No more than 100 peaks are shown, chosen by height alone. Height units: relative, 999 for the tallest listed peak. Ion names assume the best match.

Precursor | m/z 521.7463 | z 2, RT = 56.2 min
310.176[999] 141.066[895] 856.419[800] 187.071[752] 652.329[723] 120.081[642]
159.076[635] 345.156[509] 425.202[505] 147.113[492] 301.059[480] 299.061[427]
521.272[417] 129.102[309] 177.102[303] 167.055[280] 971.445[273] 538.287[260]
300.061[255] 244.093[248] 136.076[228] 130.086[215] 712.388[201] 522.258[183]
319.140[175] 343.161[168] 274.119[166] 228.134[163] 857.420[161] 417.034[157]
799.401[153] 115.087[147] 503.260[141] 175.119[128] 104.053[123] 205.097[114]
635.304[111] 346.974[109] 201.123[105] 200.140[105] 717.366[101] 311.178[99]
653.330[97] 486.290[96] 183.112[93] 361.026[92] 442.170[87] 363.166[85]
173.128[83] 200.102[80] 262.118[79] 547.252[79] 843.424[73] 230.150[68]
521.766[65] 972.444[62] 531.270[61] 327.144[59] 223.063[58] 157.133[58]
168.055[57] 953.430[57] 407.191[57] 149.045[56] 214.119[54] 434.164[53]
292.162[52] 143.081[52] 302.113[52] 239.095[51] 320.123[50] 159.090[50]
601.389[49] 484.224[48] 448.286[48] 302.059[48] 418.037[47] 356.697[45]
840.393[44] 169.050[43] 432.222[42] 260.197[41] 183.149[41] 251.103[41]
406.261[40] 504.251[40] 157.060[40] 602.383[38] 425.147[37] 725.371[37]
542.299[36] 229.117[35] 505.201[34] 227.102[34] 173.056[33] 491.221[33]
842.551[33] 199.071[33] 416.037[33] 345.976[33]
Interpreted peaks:
147.113 y1
310.176 y2
425.202 y3
538.287 y4
652.329 y5
799.401 y6
856.419 y7
971.445 y8
187.071 b2
244.093 b3
505.201 b5
129.102 y1-H2O
130.086 y1-NH3
407.191 y3-H2O
635.304 y5-NH3
953.430 y8-H2O
159.076 a2
173.056 internal DG
177.102 internal GF-CO
200.140 internal NI-CO
201.123 internal ID-CO
205.097 internal GF
228.134 internal NI
229.117 internal ID
262.118 internal FN
319.140 internal GFN
320.123 internal DGF
343.161 internal NID
432.222 internal GFNI
434.164 internal DGFN
120.081 F immonium
136.076 Y immonium
311.178 y2+i
653.330 y5+i
857.420 y7+i
972.444 y8+i
Assignment: ADGFNIDYK
Estimated probability: 0.99
Modified residues: none
Formula: C47H67N11O16
Monoisotopic mass: 1041.4767 Da
Explained intensity: 56%
Backbone bonds with an ion: 8 of 8
Precursor neutral mass: 1041.478 Da
Residues whose order the peaks leave open: none

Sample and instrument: The specimen is from Marchantia polymorpha. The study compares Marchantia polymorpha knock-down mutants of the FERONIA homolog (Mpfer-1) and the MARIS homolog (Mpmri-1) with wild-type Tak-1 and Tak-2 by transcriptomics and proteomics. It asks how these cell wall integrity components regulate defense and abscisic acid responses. Digested with trypsin. Fragmentation by HCD; spectra measured on Q Exactive Plus.